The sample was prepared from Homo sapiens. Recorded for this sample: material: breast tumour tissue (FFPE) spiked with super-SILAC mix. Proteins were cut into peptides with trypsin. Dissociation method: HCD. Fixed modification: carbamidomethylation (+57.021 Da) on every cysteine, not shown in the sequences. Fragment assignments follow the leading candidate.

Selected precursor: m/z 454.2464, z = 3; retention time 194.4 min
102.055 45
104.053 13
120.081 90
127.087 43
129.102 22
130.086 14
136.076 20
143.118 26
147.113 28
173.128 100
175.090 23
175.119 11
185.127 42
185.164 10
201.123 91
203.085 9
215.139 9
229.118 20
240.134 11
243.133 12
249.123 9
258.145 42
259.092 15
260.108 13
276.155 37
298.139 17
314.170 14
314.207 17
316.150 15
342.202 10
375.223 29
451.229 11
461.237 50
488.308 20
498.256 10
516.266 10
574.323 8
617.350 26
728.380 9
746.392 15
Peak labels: y(1) at 147.11, y(2) at 276.16, y(3) at 375.22, y(4) at 488.31, y(5) at 617.35, y(6) at 746.39, b(2) at 201.12, b(3) at 314.21, b(5) at 516.27, y(1)-H2O at 129.10, y(1)-NH3 at 130.09, y(2)-H2O at 258.15, y(6)-H2O at 728.38, b(5)-H2O at 498.26, a(2) at 173.13, int. EL-CO at 215.14, int. VE at 229.12, int. EL at 243.13, int. EE at 259.09, int. LSD-H2O at 298.14, int. LSD at 316.15, int. ELV at 342.20, E immonium at 102.06
Sequence: SLLSDVEELVEK [99%]
Error: +3.0 ppm; Intensity explained: 60%; Species: Homo sapiens